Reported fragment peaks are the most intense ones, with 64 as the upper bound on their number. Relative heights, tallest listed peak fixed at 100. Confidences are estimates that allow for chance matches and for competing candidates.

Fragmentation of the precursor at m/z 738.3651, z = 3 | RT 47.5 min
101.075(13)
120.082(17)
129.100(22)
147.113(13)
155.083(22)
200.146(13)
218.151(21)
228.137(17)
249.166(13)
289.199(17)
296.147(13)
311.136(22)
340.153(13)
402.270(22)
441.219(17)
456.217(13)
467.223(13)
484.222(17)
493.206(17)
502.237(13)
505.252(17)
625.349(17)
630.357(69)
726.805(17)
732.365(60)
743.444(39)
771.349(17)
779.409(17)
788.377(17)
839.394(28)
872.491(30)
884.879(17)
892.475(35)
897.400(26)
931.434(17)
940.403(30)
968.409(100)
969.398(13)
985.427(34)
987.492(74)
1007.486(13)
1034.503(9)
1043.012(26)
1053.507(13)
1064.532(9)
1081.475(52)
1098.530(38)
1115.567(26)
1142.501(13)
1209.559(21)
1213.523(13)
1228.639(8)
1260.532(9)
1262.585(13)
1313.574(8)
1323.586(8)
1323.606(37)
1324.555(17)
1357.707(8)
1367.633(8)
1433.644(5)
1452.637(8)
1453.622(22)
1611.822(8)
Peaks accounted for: 147.113 (y1) | 218.151 (y2) | 311.136 (b3-NH3) | 402.270 (y4) | 456.217 (b4) | 484.222 (b8-H2O^2) | 630.357 (y6) | 732.365 (precursor-H2O^3) | 743.444 (y7) | 872.491 (y8) | 897.400 (b15-H2O^2) | 968.409 (b8-NH3) | 985.427 (b8) | 987.492 (y9) | 1007.486 (y17^2) | 1034.503 (y18-NH3^2) | 1043.012 (y18^2) | 1081.475 (b9-NH3) | 1098.530 (b9) | 1115.567 (y10) | 1209.559 (b10-NH3) | 1228.639 (y11) | 1323.586 (b11-H2O) | 1324.555 (b11-NH3) | 1357.707 (y12) | 1452.637 (b12-H2O) | 1453.622 (b12-NH3) | 1611.822 (y14-NH3)
Ranking:
- QAQQERDELQDEINNLAAK [secure, 99%]
Mods: none; Molecular formula: C90H149N29O36; Calculated monoisotopic mass: 2212.0720 Da; Error: +0.7 ppm; Cleavages seen: 13 of 18; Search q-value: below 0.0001

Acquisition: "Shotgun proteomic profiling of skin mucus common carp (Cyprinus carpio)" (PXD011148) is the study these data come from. Sampled organism(s): Cyprinus carpio. Sample conditions: material: skin mucus; treatment: Ichthyophthirius multifiliis exposure by cohabitation; time: 9 days post-exposure; group: exposed 9 days. enzyme=trypsin. Instrument: TripleTOF 5600.